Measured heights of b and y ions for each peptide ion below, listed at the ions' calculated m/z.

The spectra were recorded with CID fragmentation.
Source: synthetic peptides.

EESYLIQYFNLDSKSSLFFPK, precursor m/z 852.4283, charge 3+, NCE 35
391.234  3% [y3]
520.792  2% [y9++]
538.302  3% [y4]
578.306  3% [y10++]
622.272  2% [b5]
634.848  3% [y11++]
651.386  4% [y5]
691.869  7% [y12++]
735.356  3% [b6]
738.419  4% [y6]
765.404  19% [y13++]
825.451  9% [y7]
865.917  1% [b14++]
909.433  2% [b15++]
910.965  100% [y15++]
952.949  2% [b16++]
953.545  1% [y8]
967.507  82% [y16++]
1009.491  4% [b17++]
1024.049  40% [y17++]
1026.478  2% [b8]
1040.578  2% [y9]
1083.026  1% [b18++]
1105.580  9% [y18++]
1149.096  26% [y19++]
1155.604  4% [y10]
1156.560  5% [b19++]
1205.086  2% [b20++]
1382.731  1% [y12]

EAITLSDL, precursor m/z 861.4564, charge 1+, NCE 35
314.171  6% [b3]
334.161  11% [y3]
415.219  19% [b4]
447.245  8% [y4]
528.303  52% [b5]
548.293  51% [y5]
615.335  26% [b6]
661.377  12% [y6]
730.362  100% [b7]

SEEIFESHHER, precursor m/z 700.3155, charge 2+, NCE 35
217.082  11% [b2]
304.162  12% [y2]
346.124  29% [b3]
441.220  37% [y3]
459.209  12% [b4]
471.215  10% [y7++]
527.757  24% [y8++]
548.738  1% [b9++]
578.279  27% [y4]
592.278  43% [y9++]
606.277  4% [b5]
656.799  5% [y10++]
665.311  62% [y5]
735.320  4% [b6]
794.354  51% [y6]
822.352  3% [b7]
941.422  100% [y7]
959.411  13% [b8]
1054.506  13% [y8]
1096.469  13% [b9]
1183.549  8% [y9]
1225.512  15% [b10]

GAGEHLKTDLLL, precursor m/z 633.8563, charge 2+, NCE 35
245.186  6% [y2]
315.130  1% [b4]
347.188  3% [b7++]
358.270  2% [y3]
397.711  2% [b8++]
452.189  7% [b5]
455.225  7% [b9++]
476.795  6% [y8++]
511.767  37% [b10++]
541.316  2% [y9++]
565.273  16% [b6]
568.309  100% [b11++]
569.827  12% [y10++]
574.345  2% [y5]
605.346  8% [y11++]
693.368  12% [b7]
702.440  9% [y6]
794.416  5% [b8]
815.524  8% [y7]
909.442  12% [b9]
952.583  6% [y8]
1022.527  23% [b10]
1135.611  3% [b11]

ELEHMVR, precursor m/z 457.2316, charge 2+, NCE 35
175.119  33% [y1]
243.134  16% [b2]
271.647  84% [y4++]
274.187  48% [y2]
336.168  41% [y5++]
370.176  1% [b6++]
372.177  9% [b3]
392.710  50% [y6++]
405.228  92% [y3]
509.235  10% [b4]
542.287  100% [y4]
640.276  12% [b5]
671.329  99% [y5]
739.344  19% [b6]
784.413  2% [y6]

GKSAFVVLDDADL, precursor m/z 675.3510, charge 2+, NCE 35
247.129  10% [y2]
318.166  2% [y3]
344.193  5% [b4]
345.203  2% [b7++]
433.193  7% [y4]
459.258  2% [b9++]
491.261  20% [b5]
516.772  3% [b10++]
548.220  27% [y5]
552.290  9% [b11++]
590.330  93% [b6]
609.804  65% [b12++]
646.840  15% [y12++]
661.304  73% [y6]
689.398  100% [b7]
760.372  87% [y7]
802.482  68% [b8]
859.441  22% [y8]
917.509  18% [b9]
1006.509  10% [y9]
1032.536  9% [b10]
1077.546  3% [y10]
1103.573  40% [b11]
1164.578  6% [y11]
1218.600  9% [b12]

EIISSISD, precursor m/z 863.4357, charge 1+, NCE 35
356.218  12% [b3]
421.193  5% [y4]
443.250  17% [b4]
508.225  31% [y5]
530.282  48% [b5]
621.309  33% [y6]
643.366  100% [b6]
730.398  50% [b7]